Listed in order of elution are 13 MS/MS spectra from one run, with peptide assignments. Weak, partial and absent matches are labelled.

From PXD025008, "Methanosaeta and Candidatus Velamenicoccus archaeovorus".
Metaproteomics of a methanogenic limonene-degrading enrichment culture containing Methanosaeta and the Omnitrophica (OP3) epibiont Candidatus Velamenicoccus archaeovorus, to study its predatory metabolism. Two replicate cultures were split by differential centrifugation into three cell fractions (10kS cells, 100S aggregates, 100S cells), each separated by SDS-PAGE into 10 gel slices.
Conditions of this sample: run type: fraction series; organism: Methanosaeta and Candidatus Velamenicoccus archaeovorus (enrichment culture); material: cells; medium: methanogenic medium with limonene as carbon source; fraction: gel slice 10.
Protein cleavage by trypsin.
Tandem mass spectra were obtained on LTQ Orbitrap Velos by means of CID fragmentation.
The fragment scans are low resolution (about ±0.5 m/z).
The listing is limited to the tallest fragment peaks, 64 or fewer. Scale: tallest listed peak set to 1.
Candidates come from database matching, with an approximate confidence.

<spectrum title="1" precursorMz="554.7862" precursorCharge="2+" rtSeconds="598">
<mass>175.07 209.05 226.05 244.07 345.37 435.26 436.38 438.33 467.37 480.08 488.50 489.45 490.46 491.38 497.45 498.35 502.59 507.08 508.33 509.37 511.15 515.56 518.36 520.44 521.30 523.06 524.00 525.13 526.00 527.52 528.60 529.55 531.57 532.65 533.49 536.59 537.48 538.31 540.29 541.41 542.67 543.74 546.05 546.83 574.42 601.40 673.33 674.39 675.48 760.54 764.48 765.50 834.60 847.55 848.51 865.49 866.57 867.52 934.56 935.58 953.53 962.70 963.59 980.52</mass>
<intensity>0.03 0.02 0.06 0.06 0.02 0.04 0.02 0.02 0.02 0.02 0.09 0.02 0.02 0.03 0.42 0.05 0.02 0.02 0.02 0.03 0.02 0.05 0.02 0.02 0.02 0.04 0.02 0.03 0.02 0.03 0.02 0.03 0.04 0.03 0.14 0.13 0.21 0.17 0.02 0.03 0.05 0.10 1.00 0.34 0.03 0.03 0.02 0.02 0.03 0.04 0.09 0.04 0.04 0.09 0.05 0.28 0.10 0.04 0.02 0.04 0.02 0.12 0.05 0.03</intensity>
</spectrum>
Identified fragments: 438.33: y3; 601.40: y4; 764.48: y5; 865.49: y6; 497.45: y7^2; 244.07: b2; 345.37: b3; 508.33: b4; 834.60: b6; 962.70: b7; 847.55: y6-H2O; 488.50: y7-H2O^2; 226.05: b2-H2O; 491.38: b4-NH3; 934.56: a7; 546.05: precursor-H2O^2; 765.50: y5 M+1; 866.57: y6 M+1; 963.59: b7 M+1
Assignment: DKTYYYKK (high, 95%)

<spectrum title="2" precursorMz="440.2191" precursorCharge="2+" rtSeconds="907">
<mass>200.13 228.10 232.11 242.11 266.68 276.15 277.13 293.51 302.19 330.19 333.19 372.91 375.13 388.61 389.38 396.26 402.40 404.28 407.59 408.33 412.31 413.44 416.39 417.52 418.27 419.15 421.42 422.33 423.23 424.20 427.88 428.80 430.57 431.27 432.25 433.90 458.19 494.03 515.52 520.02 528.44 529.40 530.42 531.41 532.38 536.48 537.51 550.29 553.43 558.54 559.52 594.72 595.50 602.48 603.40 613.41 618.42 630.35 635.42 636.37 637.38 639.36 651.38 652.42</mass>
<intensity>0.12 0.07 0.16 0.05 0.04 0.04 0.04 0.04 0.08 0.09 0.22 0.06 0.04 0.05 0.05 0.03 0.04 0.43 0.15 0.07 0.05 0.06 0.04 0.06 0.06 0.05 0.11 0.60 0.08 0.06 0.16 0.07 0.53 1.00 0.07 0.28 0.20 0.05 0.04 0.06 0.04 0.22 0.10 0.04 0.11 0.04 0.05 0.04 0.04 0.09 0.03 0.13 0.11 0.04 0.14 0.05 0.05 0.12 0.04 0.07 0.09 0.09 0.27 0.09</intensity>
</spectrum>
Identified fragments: 232.11: y2; 333.19: y3; 404.28: y4; 532.38: y5; 603.40: y6; 302.19: y6^2; 277.13: b2; 330.19: b3-H2O; 458.19: b4-H2O; 630.35: b6-H2O; 431.27: precursor-H2O^2
Assignment: EFAQATGR (moderate, 80%)

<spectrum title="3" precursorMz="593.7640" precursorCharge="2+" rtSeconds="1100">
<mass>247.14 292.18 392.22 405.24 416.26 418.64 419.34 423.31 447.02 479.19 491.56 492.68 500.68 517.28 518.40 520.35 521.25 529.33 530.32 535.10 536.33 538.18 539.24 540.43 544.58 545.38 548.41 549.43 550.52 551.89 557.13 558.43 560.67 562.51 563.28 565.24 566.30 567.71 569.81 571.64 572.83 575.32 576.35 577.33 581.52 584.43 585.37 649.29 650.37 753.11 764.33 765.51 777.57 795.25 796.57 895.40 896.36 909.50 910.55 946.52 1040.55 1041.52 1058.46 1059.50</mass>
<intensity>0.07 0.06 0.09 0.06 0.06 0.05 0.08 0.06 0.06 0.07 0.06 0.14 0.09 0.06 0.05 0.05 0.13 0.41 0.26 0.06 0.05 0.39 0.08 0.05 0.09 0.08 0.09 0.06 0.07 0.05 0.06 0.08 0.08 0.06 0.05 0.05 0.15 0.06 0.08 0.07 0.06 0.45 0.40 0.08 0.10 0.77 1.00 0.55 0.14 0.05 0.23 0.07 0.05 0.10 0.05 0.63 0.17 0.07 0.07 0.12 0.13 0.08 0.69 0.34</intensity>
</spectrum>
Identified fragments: 649.29: y6; 538.18: b4; 1040.55: b9; 521.25: y4 or b4-NH3; 584.43: precursor-H2O^2; 539.24: b4 M+1; 650.37: y6 M+1; 1041.52: b9 M+1
Assignment: FENM(ox)GAQM(ox)VK (low, 50%)

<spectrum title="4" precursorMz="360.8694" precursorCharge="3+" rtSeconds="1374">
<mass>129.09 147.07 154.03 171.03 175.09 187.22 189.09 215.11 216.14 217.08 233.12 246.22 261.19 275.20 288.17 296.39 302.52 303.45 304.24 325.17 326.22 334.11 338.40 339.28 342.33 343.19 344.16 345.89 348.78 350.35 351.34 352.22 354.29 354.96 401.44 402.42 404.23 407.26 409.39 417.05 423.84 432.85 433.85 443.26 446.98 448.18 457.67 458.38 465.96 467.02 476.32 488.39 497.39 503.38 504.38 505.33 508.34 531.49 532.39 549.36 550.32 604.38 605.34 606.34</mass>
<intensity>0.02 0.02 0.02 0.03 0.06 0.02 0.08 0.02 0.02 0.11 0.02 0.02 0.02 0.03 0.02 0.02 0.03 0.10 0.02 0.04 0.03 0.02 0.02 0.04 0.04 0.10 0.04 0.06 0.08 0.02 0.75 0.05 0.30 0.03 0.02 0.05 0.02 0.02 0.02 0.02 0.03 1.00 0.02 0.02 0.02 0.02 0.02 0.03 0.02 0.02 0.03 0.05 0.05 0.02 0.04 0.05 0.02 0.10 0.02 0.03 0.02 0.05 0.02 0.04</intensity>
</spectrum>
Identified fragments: nothing assigned
Assignment: no peptide assigned

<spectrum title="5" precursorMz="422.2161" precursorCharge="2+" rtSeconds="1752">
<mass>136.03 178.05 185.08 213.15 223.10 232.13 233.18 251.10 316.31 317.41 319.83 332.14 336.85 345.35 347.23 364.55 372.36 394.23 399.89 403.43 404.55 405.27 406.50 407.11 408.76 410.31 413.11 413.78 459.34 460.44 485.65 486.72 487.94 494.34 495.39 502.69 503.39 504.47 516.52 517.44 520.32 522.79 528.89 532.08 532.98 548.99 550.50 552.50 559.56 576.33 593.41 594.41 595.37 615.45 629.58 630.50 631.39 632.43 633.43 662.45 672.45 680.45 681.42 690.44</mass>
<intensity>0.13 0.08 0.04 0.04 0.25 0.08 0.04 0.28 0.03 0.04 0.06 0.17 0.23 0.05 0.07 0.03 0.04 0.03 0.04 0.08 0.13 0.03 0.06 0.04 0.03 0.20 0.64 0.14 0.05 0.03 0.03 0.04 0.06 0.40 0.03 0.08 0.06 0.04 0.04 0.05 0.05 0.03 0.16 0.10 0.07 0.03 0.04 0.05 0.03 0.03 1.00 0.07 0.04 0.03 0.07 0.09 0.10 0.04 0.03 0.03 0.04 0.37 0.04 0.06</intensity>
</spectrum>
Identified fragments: 347.23: y3; 494.34: y4; 593.41: y5; 680.45: y6; 251.10: b2; 576.33: y5-NH3; 662.45: y6-H2O; 332.14: b3-H2O; 223.10: a2; 413.11: precursor-H2O^2; 495.39: y4 M+1; 594.41: y5 M+1; 681.42: y6 M+1
Assignment: YSVFAEK (moderate, 70%)

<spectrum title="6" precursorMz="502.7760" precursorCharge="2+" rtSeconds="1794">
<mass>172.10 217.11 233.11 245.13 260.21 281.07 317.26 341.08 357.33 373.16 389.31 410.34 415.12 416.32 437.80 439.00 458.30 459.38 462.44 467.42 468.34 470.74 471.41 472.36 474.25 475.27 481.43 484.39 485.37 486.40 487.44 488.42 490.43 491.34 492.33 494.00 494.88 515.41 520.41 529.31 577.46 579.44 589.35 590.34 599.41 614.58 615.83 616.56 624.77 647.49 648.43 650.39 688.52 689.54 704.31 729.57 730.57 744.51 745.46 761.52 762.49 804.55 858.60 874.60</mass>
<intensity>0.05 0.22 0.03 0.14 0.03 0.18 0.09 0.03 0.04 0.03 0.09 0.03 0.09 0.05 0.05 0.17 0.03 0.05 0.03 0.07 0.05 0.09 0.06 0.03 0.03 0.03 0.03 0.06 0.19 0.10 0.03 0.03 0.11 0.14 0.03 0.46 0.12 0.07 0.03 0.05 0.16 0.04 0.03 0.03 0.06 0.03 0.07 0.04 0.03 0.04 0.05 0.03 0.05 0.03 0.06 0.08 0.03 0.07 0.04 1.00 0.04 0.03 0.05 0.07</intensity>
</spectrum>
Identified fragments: 260.21: y2; 317.26: y3; 515.41: y5; 614.58: y6; 729.57: y7; 439.00: y8^2; 490.43: b5; 589.35: b6; 688.52: b7; 373.16: b4-H2O; 494.00: precursor-H2O^2; 689.54: b7 M+1; 730.57: y7 M+1
Assignment: AGM(ox)DVVVGLK (very high, 99%)

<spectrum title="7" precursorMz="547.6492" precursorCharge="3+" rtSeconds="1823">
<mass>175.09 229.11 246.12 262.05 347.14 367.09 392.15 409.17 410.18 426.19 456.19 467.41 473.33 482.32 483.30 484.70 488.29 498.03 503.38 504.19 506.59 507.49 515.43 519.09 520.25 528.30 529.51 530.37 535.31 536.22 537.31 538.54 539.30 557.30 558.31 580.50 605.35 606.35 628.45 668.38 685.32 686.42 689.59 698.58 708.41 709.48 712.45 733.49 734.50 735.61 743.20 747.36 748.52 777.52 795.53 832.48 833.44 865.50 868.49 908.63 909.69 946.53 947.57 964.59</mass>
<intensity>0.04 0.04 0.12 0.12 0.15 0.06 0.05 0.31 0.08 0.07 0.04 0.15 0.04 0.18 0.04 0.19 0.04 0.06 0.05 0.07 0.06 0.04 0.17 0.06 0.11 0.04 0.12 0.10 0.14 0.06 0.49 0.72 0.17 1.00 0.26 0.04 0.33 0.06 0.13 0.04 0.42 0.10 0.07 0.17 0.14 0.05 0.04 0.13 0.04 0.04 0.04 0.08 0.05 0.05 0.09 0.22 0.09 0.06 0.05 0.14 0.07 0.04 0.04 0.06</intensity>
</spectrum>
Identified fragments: 175.09: y1; 246.12: y2; 504.19: y4; 605.35: y5; 733.49: y6; 467.41: y8^2; 580.50: y10^2; 743.20: y13^2; 482.32: b4; 708.41: b6; 795.53: b7; 908.63: b8; 698.58: b12^2; 229.11: y2-NH3; 777.52: b7-H2O; 483.30: b4 M+1; 606.35: y5 M+1; 709.48: b6 M+1; 734.50: y6 M+1; 909.69: b8 M+1
Assignment: RVLLPESIKTEEAR (very high, 98%)

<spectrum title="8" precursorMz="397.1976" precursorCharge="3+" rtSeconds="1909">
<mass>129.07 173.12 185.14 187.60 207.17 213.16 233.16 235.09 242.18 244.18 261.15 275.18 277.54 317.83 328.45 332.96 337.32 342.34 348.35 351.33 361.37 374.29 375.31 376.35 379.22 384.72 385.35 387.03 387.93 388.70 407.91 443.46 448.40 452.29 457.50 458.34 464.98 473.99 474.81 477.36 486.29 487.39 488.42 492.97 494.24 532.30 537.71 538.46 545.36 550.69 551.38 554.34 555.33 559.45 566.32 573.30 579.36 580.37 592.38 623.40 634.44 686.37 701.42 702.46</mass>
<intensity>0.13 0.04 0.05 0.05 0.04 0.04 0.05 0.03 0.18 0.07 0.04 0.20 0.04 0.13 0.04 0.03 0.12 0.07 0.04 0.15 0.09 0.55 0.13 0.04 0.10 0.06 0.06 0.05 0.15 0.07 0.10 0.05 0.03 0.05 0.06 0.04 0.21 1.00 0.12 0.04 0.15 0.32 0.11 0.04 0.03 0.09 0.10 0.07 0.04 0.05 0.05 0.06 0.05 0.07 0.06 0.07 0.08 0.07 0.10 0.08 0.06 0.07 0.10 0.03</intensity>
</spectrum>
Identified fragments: nothing assigned
Assignment: no confident match

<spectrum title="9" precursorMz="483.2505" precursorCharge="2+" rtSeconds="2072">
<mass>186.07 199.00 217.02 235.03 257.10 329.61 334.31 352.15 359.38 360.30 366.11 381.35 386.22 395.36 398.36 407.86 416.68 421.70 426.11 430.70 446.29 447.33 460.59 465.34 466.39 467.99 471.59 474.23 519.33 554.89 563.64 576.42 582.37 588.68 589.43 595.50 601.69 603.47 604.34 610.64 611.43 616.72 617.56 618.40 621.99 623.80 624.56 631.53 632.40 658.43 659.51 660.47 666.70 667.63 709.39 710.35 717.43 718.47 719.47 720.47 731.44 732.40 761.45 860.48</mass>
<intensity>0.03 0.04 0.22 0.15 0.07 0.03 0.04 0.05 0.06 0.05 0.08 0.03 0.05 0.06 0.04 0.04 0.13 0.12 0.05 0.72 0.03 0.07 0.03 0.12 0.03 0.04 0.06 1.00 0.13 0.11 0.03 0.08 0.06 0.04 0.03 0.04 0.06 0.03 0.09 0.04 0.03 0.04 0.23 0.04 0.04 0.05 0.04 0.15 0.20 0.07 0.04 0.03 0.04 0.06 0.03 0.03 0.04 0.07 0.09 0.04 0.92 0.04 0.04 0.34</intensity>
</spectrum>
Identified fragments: 235.03: y2; 334.31: y3; 447.33: y4; 709.39: y6; 257.10: b3; 519.33: b5; 632.40: b6; 731.44: b7; 860.48: b8; 430.70: b8^2; 217.02: y2-H2O; 386.22: b4-H2O; 604.34: a6; 474.23: precursor-H2O^2; 732.40: b7 M+1
Assignment: AGKFDLVES (moderate, 75%)

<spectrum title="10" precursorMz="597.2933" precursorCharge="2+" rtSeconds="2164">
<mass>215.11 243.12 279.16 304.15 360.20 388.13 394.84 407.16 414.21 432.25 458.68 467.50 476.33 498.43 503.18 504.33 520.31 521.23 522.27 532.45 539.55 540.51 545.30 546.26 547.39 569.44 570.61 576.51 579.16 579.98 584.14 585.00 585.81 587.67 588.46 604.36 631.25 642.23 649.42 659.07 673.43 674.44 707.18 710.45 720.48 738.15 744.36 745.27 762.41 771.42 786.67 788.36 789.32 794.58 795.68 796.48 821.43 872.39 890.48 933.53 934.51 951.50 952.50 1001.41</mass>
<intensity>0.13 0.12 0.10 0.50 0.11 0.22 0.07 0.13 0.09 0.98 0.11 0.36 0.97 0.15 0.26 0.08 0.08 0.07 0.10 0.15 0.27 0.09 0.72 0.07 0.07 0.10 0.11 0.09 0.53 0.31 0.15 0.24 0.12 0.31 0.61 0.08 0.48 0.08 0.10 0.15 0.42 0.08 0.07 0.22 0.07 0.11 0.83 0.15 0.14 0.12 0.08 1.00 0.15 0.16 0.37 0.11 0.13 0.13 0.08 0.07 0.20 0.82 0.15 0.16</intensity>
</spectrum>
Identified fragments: 304.15: y2; 432.25: y3; 545.30: y4; 673.43: y5; 788.36: y6; 394.84: y6^2; 951.50: y7; 476.33: y7^2; 243.12: b2; 521.23: b4; 649.42: b5; 762.41: b6; 890.48: b7; 414.21: y3-H2O; 771.42: y6-NH3; 933.53: y7-H2O; 388.13: b3-H2O; 503.18: b4-H2O; 631.25: b5-H2O; 744.36: b6-H2O; 872.39: b7-H2O; 1001.41: b8-H2O; 215.11: a2; 588.46: precursor-H2O^2; 504.33: b4-H2O M+1; 546.26: y4 M+1; 674.44: y5 M+1; 745.27: b6-H2O M+1; 789.32: y6 M+1; 952.50: y7 M+1
Assignment: EIYDQLQER (very high, 99%)

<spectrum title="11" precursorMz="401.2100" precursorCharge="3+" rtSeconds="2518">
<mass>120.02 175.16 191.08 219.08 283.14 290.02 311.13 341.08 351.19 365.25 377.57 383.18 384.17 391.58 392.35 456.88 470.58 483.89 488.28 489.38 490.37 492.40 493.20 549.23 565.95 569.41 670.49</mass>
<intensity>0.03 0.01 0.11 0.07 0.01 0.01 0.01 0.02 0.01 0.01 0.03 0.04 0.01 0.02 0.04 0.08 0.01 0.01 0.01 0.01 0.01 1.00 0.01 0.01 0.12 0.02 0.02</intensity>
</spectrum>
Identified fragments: 456.88: y7^2; 492.40: y8^2; 565.95: y9^2; 377.57: y9^3; 219.08: b2; 191.08: a2; 120.02: Imm-F
Assignment: AFALHINMER (high, 90%)

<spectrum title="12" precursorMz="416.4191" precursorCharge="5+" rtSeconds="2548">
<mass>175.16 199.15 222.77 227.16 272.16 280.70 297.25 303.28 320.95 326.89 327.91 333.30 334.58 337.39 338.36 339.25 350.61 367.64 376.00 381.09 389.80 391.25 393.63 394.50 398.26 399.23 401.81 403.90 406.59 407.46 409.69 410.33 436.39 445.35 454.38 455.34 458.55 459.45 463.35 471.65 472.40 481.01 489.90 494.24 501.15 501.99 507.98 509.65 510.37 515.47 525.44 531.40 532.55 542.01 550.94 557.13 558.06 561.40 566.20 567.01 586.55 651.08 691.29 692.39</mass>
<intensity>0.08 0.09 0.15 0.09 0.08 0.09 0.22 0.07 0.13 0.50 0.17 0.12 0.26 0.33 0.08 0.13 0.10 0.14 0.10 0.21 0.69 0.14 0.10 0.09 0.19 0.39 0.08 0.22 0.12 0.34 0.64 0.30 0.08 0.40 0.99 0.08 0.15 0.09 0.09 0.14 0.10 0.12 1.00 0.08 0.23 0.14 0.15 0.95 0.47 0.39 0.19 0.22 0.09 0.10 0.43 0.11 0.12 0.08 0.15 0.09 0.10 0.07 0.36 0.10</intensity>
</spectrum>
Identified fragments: nothing assigned
Assignment: not identified

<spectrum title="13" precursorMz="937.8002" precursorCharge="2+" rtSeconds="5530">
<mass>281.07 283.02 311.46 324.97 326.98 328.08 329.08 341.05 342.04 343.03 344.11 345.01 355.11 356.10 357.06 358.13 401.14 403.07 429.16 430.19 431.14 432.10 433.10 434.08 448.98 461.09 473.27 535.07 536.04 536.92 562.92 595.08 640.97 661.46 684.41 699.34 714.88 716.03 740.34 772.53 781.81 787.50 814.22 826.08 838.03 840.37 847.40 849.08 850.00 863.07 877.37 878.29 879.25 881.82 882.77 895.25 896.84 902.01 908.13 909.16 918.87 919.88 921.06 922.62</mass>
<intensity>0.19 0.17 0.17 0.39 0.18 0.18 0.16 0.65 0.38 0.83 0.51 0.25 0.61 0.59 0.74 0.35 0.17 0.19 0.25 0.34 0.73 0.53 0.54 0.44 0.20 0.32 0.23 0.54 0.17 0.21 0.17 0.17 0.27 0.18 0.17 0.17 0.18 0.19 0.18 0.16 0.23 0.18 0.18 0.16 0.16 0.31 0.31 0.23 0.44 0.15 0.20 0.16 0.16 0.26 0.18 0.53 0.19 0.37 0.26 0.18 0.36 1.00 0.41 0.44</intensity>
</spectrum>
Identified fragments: nothing assigned
Assignment: none found